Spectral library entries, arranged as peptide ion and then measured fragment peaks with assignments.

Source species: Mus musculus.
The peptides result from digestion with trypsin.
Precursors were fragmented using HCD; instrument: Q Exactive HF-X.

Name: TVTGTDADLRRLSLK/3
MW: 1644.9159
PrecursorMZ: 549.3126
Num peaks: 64
120.081 59
128.107 37
129.102 231 y1-H2O
130.087 67 y1-NH3
136.076 218
143.118 51
147.113 89 y1
173.092 28
173.129 669 a2
175.119 32
201.123 143 b2
204.134 25
226.118 41
235.145 35
237.135 40
251.150 32
299.139 110
302.810 33
327.134 29
379.255 33
443.302 151 y7++
505.272 57
510.256 42
515.593 26
521.513 26
522.160 74
524.156 30
536.339 75 y9++
536.834 32
542.786 28
543.303 31 precursor-H2O+++
545.532 47
545.777 45
583.634 28
595.296 34
609.324 41
610.910 37
637.121 30
637.331 40
654.000 30
659.359 178
670.342 45
672.885 160 y12++
689.348 39
690.353 39
693.374 33
693.876 36 b13++
694.363 28
699.339 34
700.024 25
701.393 27
714.403 71 y13-H2O++
714.895 126 y13-NH3++
722.368 29
723.407 999 y13++
724.894 69
759.385 31
768.392 121
772.391 103
772.936 30 y14++
935.453 26
960.512 29
971.477 39
972.001 25
How sure: confident, 99%

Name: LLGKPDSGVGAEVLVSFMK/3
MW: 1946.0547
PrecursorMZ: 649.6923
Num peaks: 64
136.076 59
147.113 177 y1
173.128 67
183.113 67
185.165 128 internal VL-CO
186.124 248 internal GK
199.180 629 a2
201.087 92 internal AE
201.124 98 internal EV-CO
213.087 59 internal PD
213.160 130 internal VL
227.176 281 b2
229.118 71 internal EV
235.108 91 internal SF
258.108 185 internal GAE
278.154 283 y2
302.817 87
316.165 96 internal VSF-H2O
334.176 70 internal VSF
357.139 56 internal PDSG
357.181 88
420.254 80
425.223 243 y3
428.210 91 internal KPDS
429.247 61
447.260 59 internal LVSF
448.761 50
456.208 151 internal PDSGV
462.761 120 b10++
498.281 118 b11++
512.254 754 y4
514.249 52
542.255 82
562.799 145 b12++
584.276 74
611.322 788 y5
641.325 171
698.345 171
713.311 70
724.406 999 y6
754.400 58
768.423 623 b8
768.890 75
769.413 252
770.392 74
775.432 50
811.424 49
823.475 652 y7
825.459 132
860.947 81 y17++
867.497 292 b9
898.425 201
924.512 277 b10
934.490 59
952.516 447 y8
995.550 164 b11
997.498 64
1023.554 104 y9
1024.543 61
1080.576 423 y10
1124.593 308 b12
1223.678 87
1224.646 52
1535.767 56 y15
How sure: confident, 99%

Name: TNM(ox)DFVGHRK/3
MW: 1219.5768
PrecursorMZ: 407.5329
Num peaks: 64
86.097 278
102.055 63
110.071 126 immonium H
120.081 154 immonium F
129.066 63
129.102 999 y1-H2O
130.086 385 y1-NH3
136.076 369
141.102 94
143.118 83
147.113 460 y1
161.091 73
169.097 124
181.060 64
186.124 112
197.128 76
198.087 69 b2-H2O
215.139 64
216.097 78 b2
217.101 140
244.166 90
260.196 382
276.967 67
312.871 62
341.168 102
369.192 102
372.220 79 y6++
374.520 100
378.715 152
386.219 135
387.874 84
397.208 147
398.219 85
403.722 156
403.969 98
429.733 85 y7++
442.229 99
452.259 110
463.241 64
471.248 85 y8-CH4SO++
473.244 90
483.268 68
495.257 88
497.293 267 y4
500.935 298
503.250 64 y8++
519.756 66
530.784 62
539.775 124
555.251 606
560.270 75 y9++
570.302 78
581.306 131
595.309 327
596.357 93 y5
599.279 95
603.814 114
620.346 63
621.313 118
662.840 103
668.333 164
671.355 66
676.837 100
756.420 67
How sure: confident, 99%